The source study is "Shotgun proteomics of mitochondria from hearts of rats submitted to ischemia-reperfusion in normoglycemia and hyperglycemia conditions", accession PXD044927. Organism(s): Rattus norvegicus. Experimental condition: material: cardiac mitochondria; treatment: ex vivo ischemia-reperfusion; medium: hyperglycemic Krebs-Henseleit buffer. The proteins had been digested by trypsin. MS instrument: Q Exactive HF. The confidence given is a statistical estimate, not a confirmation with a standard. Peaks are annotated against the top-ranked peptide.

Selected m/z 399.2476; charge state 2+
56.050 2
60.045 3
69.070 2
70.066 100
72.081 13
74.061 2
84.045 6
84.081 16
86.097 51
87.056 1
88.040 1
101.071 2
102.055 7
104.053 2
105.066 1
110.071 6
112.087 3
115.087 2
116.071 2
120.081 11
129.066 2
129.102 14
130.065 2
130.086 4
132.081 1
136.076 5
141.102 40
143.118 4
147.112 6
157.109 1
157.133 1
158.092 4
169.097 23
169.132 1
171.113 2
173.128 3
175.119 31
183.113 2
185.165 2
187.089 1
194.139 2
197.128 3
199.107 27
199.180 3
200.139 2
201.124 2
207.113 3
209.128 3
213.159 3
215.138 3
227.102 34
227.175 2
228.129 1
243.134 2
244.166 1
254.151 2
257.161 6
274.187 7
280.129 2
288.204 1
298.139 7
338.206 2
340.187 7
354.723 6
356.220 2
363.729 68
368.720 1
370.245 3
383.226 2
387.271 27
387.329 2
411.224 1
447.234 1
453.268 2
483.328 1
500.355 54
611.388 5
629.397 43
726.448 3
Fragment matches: [(70.07, "P immonium"), (363.73, "y6++"), (500.36, "y4"), (86.10, "L/I immonium"), (629.40, "y5"), (141.10, "a2"), (227.10, "internal PE"), (175.12, "y1"), (199.11, "internal PE-CO"), (387.27, "y3"), (169.10, "b2"), (72.08, "V immonium"), (102.06, "E immonium"), (298.14, "b3"), (274.19, "y2"), (340.19, "internal PEI"), (354.72, "y6-H2O++"), (257.16, "y2-NH3"), (84.05, "E-H2O immonium"), (611.39, "y5-H2O"), (158.09, "y1-NH3"), (726.45, "y6"), (215.14, "internal EI-CO"), (199.18, "internal IL-CO"), (213.16, "internal LV"), (370.25, "y3-NH3"), (112.09, "R-NH3 immonium"), (243.13, "internal EI"), (453.27, "internal PEIL"), (185.17, "internal LV-CO"), (227.18, "internal IL"), (338.21, "internal EIL-H2O"), (383.23, "a4"), (280.13, "b3-H2O"), (356.22, "internal EIL"), (157.11, "y1-H2O"), (483.33, "y4-NH3"), (411.22, "b4")]
Sequence: APEILVR (confidence 0.99)
Elemental formula: C36H64N10O10
Calculated mass: 796.4807 Da
Mass error: -0.1 ppm
Intensity explained: 83%
Bonds covered: 6 of 6
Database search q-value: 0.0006
Neutral mass: 796.481 Da
Residues the ladder does not order: none